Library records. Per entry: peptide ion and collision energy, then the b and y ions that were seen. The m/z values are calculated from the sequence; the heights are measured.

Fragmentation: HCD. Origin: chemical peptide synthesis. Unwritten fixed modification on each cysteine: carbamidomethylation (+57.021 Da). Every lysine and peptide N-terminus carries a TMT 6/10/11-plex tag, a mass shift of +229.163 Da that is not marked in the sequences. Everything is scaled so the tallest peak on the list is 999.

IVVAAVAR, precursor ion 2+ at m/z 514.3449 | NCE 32
{"mz": 175.119, "int": 839} [y1]
{"mz": 246.156, "int": 50} [y2]
{"mz": 343.254, "int": 579} [b1]
{"mz": 345.224, "int": 20} [y3]
{"mz": 416.262, "int": 60} [y4]
{"mz": 442.323, "int": 340} [b2]
{"mz": 487.299, "int": 170} [y5]
{"mz": 541.391, "int": 260} [b3]
{"mz": 586.367, "int": 330} [y6]
{"mz": 612.428, "int": 430} [b4]
{"mz": 683.465, "int": 999} [b5]
{"mz": 685.436, "int": 939} [y7]
{"mz": 782.534, "int": 569} [b6]
{"mz": 853.571, "int": 350} [b7]

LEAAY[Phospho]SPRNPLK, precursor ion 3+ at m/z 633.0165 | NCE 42
{"mz": 293.710, "int": 120} [y3++]
{"mz": 343.254, "int": 470} [b1]
{"mz": 350.731, "int": 20} [y4++]
{"mz": 376.276, "int": 939} [y1]
{"mz": 428.782, "int": 30} [y5++]
{"mz": 472.297, "int": 529} [b2]
{"mz": 477.308, "int": 250} [y6++]
{"mz": 489.360, "int": 230} [y2]
{"mz": 520.824, "int": 60} [y7++]
{"mz": 543.334, "int": 360} [b3]
{"mz": 586.413, "int": 999} [y3]
{"mz": 599.297, "int": 220} [b8++]
{"mz": 614.371, "int": 509} [b4]
{"mz": 656.318, "int": 200} [b9++]
{"mz": 677.858, "int": 60} [y9++]
{"mz": 700.456, "int": 270} [y4]
{"mz": 713.376, "int": 150} [y10++]
{"mz": 761.387, "int": 50} [b11++]
{"mz": 777.898, "int": 90} [y11++]
{"mz": 857.401, "int": 210} [b5]
{"mz": 944.433, "int": 130} [b6]
{"mz": 953.609, "int": 30} [y6]
{"mz": 1041.486, "int": 20} [b7]
{"mz": 1197.587, "int": 30} [b8]
{"mz": 1283.671, "int": 10} [y8]
{"mz": 1425.745, "int": 20} [y10]

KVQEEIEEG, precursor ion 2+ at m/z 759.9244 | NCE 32
{"mz": 205.082, "int": 20} [y2]
{"mz": 334.124, "int": 20} [y3]
{"mz": 472.302, "int": 180} [b4++]
{"mz": 536.824, "int": 999} [b5++]
{"mz": 587.428, "int": 60} [b1]
{"mz": 593.366, "int": 410} [b6++]
{"mz": 657.887, "int": 629} [b7++]
{"mz": 686.497, "int": 20} [b2]
{"mz": 722.408, "int": 270} [b8++]
{"mz": 814.555, "int": 30} [b3]
{"mz": 943.598, "int": 20} [b4]
{"mz": 1072.640, "int": 70} [b5]
{"mz": 1185.724, "int": 20} [b6]

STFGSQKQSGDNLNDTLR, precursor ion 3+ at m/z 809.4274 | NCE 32
{"mz": 175.119, "int": 440} [y1]
{"mz": 288.203, "int": 80} [y2]
{"mz": 317.202, "int": 160} [b1]
{"mz": 389.251, "int": 879} [y3]
{"mz": 418.250, "int": 120} [b2]
{"mz": 504.278, "int": 80} [y4]
{"mz": 565.318, "int": 80} [b3]
{"mz": 597.848, "int": 280} [b7++]
{"mz": 618.321, "int": 40} [y5]
{"mz": 622.340, "int": 40} [b4]
{"mz": 661.877, "int": 280} [b8++]
{"mz": 705.393, "int": 160} [b9++]
{"mz": 709.372, "int": 40} [b5]
{"mz": 731.405, "int": 40} [y6]
{"mz": 733.904, "int": 40} [b10++]
{"mz": 791.417, "int": 999} [b11++]
{"mz": 795.426, "int": 360} [y12++]
{"mz": 837.430, "int": 80} [b6]
{"mz": 845.448, "int": 480} [y7]
{"mz": 848.439, "int": 160} [b12++]
{"mz": 904.981, "int": 120} [b13++]
{"mz": 931.482, "int": 120} [y15++]
{"mz": 960.474, "int": 40} [y8]
{"mz": 962.002, "int": 80} [b14++]
{"mz": 1005.016, "int": 80} [y16++]
{"mz": 1017.496, "int": 80} [y9]
{"mz": 1019.516, "int": 480} [b15++]
{"mz": 1055.540, "int": 80} [y17++]
{"mz": 1070.040, "int": 80} [b16++]
{"mz": 1104.528, "int": 120} [y10]
{"mz": 1126.582, "int": 120} [b17++]
{"mz": 1232.587, "int": 40} [y11]

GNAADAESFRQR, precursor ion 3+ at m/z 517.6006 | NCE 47
{"mz": 175.119, "int": 649} [y1]
{"mz": 230.143, "int": 30} [y3++]
{"mz": 287.192, "int": 180} [b1]
{"mz": 303.178, "int": 300} [y2]
{"mz": 303.677, "int": 60} [y4++]
{"mz": 347.193, "int": 410} [y5++]
{"mz": 401.235, "int": 839} [b2]
{"mz": 411.714, "int": 30} [y6++]
{"mz": 447.233, "int": 589} [y7++]
{"mz": 459.279, "int": 20} [y3]
{"mz": 472.272, "int": 999} [b3]
{"mz": 504.746, "int": 30} [y8++]
{"mz": 540.265, "int": 20} [y9++]
{"mz": 543.309, "int": 270} [b4]
{"mz": 575.784, "int": 30} [y10++]
{"mz": 606.347, "int": 10} [y4]
{"mz": 624.812, "int": 20} [b10++]
{"mz": 632.805, "int": 10} [y11++]
{"mz": 658.336, "int": 839} [b5]
{"mz": 693.379, "int": 40} [y5]
{"mz": 729.373, "int": 100} [b6]
{"mz": 858.415, "int": 50} [b7]
{"mz": 893.459, "int": 30} [y7]
{"mz": 945.448, "int": 10} [b8]
{"mz": 1008.486, "int": 20} [y8]
{"mz": 1079.523, "int": 10} [y9]

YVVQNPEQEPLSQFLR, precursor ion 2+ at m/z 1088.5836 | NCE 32
{"mz": 175.119, "int": 290} [y1]
{"mz": 393.234, "int": 809} [b1]
{"mz": 435.271, "int": 100} [y3]
{"mz": 492.302, "int": 989} [b2]
{"mz": 591.370, "int": 879} [b3]
{"mz": 650.362, "int": 70} [y5]
{"mz": 719.429, "int": 679} [b4]
{"mz": 833.472, "int": 999} [b5]
{"mz": 860.499, "int": 779} [y7]
{"mz": 989.541, "int": 130} [y8]
{"mz": 1059.567, "int": 220} [b7]
{"mz": 1117.600, "int": 240} [y9]
{"mz": 1187.626, "int": 90} [b8]
{"mz": 1316.668, "int": 380} [b9]
{"mz": 1343.695, "int": 959} [y11]
{"mz": 1457.738, "int": 490} [y12]
{"mz": 1585.797, "int": 360} [y13]
{"mz": 1684.865, "int": 360} [y14]
{"mz": 1783.934, "int": 130} [y15]

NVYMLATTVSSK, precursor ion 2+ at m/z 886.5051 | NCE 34
{"mz": 344.213, "int": 879} [b1]
{"mz": 376.276, "int": 390} [y1]
{"mz": 443.282, "int": 999} [b2]
{"mz": 463.308, "int": 360} [y2]
{"mz": 550.340, "int": 709} [y3]
{"mz": 606.345, "int": 799} [b3]
{"mz": 649.408, "int": 290} [y4]
{"mz": 737.385, "int": 819} [b4]
{"mz": 750.456, "int": 360} [y5]
{"mz": 850.469, "int": 719} [b5]
{"mz": 851.504, "int": 719} [y6]
{"mz": 921.507, "int": 519} [b6]
{"mz": 922.541, "int": 819} [y7]
{"mz": 1022.554, "int": 190} [b7]
{"mz": 1035.625, "int": 400} [y8]
{"mz": 1123.602, "int": 70} [b8]
{"mz": 1166.665, "int": 320} [y9]
{"mz": 1222.670, "int": 60} [b9]
{"mz": 1309.702, "int": 60} [b10]
{"mz": 1329.729, "int": 410} [y10]
{"mz": 1428.797, "int": 110} [y11]